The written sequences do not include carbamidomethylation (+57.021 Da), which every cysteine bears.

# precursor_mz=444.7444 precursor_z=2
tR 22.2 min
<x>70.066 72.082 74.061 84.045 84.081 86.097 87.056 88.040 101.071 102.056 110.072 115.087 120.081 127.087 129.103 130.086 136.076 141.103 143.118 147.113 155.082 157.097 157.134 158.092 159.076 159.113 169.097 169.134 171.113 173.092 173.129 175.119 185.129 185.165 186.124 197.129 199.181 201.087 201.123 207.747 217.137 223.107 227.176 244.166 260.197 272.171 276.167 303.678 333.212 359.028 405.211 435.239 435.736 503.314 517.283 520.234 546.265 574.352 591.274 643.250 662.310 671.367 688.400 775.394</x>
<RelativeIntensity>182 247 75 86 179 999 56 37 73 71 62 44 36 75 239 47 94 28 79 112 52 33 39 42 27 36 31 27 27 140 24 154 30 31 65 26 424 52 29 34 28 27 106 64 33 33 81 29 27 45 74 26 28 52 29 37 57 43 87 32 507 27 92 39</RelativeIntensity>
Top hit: LIAADETR 0.99
Mods: none | Formula: C37H65N11O14 | Theoretical neutral mass: 887.4712 Da | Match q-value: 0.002
Explained peaks: 175.119 y1+; 276.167 y2+; 405.211 y3+; 520.234 y4+; 591.274 y5+; 662.310 y6+; 775.394 y7+; 227.176 b2+; 158.092 y1-NH3+; 199.181 a2+; 435.736 parent-H2O++; 157.134 internal IA-CO; 185.129 internal IA; 74.061 imm. T; 84.045 imm. E-H2O; 86.097 imm. L/I; 88.040 imm. D; 102.056 imm. E

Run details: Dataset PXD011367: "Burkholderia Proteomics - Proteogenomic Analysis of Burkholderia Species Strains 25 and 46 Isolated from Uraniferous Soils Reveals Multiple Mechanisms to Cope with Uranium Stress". Organism(s): Burkholderia sp. H5.7(2011). Recorded for this sample: strain: SRS-46; genome: SAMN08567954; material: cells; treatment: uranyl nitrate; dose: 1000 µM uranium; time: 1 day; medium: 4 M medium with 0.04% yeast extract. Enzyme: trypsin. Spectra were acquired on Q Exactive.